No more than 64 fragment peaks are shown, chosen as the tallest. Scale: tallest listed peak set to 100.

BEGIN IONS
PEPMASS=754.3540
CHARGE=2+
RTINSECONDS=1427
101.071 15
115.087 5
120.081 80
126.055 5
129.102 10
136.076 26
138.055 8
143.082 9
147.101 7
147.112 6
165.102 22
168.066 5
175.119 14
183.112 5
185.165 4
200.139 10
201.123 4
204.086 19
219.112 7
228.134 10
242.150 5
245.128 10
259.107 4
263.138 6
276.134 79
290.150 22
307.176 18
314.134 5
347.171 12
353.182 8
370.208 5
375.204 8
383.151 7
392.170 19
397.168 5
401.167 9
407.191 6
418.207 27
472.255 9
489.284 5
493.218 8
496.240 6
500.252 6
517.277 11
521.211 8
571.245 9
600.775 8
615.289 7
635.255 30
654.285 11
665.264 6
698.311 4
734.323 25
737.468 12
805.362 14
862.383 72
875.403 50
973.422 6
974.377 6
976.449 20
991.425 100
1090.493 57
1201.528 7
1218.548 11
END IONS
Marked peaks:
- 991.425: y9
- 120.081: F immonium
- 276.134: FQ internal
- 862.383: y8
- 1090.493: y10
- 635.255: y5
- 418.207: b4
- 734.323: y6
- 290.150: b3
- 392.170: y3
- 101.071: Q immonium
- 805.362: y7
- 175.119: y1
- 347.171: AFQ internal
- 517.277: b5
- 1218.548: y11
- 200.139: QV-28 internal
- 228.134: QV internal
- 143.082: b2
- 600.775: y11-18^2
- 375.204: FQV internal
- 521.211: y4
- 1201.528: y11-17
- 219.112: AF internal
- 500.252: b5-17
- 973.422: y9-18
- 489.284: a5
- 115.087: a2
Best hit: AAFQVEGAVNEGC[+57.0215]R, 0.99
Elemental formula: C62H98N20O22S; Precursor error: +3.3 ppm; Intensity explained: 65%; Backbone bonds with an ion: 11 of 13; Measured neutral mass: 1506.693 Da; Termini: one end was not made by the enzyme; Stretches of unproven order: G12-C13

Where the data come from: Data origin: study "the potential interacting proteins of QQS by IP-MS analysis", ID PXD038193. The sample under study is from Arabidopsis thaliana. Proteolysis was carried out with trypsin. Spectra were acquired by HCD fragmentation; the instrument was LTQ.